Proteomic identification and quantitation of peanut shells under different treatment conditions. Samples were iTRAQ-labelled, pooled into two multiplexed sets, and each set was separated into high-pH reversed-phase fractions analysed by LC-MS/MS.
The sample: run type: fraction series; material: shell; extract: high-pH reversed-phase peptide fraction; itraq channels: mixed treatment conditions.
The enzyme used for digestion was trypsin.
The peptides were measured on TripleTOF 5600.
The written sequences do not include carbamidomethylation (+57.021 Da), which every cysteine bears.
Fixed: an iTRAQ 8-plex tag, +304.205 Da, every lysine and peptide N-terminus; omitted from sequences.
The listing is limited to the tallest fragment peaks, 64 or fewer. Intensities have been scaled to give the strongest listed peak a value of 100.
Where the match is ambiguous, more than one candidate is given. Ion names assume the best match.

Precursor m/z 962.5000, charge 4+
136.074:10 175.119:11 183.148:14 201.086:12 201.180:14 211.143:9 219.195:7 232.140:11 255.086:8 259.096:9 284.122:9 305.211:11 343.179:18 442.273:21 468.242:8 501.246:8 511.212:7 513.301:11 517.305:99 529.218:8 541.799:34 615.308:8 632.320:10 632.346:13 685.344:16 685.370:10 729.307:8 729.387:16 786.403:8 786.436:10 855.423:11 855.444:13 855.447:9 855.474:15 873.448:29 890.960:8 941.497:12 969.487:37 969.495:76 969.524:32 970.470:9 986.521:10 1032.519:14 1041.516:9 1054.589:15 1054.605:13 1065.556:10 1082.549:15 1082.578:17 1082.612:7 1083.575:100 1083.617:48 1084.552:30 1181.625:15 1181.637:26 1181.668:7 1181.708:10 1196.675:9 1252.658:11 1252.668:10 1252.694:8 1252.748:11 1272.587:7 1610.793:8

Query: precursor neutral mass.
The calculation (m/z − 1.00728) × 4 returns 3845.971 Da.

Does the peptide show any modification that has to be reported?
Yes, the peptide bears deamidation on N11 and deamidation on N31.

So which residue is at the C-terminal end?
Arginine [R].

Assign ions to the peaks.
[(175.12, "y(1)"), (232.14, "y(2)"), (517.31, "y(5)"), (632.35, "y(6)"), (729.39, "y(7)"), (786.40, "y(8)"), (873.45, "y(9)"), (986.52, "y(10)"), (1083.58, "y(11)"), (1196.68, "y(12)"), (969.52, "y(19)^2+"), (442.27, "b(1)"), (513.30, "b(2)"), (685.37, "b(4)"), (343.18, "b(4)^2+"), (855.47, "b(6)"), (969.50, "b(7)"), (1082.58, "b(8)"), (541.80, "b(8)^2+"), (1181.67, "b(9)"), (1252.69, "b(10)"), (1610.79, "b(14)"), (855.44, "b(15)^2+"), (890.96, "b(16)^2+"), (1041.52, "b(19)^2+"), (615.31, "y(6)-NH3"), (855.42, "y(9)-H2O"), (1065.56, "b(8)-NH3"), (1032.52, "b(19)-H2O^2+"), (1054.59, "a(8)"), (183.15, "internal IP-CO"), (201.09, "internal AE"), (211.14, "internal IP"), (305.21, "tag ion")]

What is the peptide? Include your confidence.
HAGDLGNIVAN(+0.98)ADGVAEATIVDNQIPLSGPN(+0.98)SVVGR (0.90)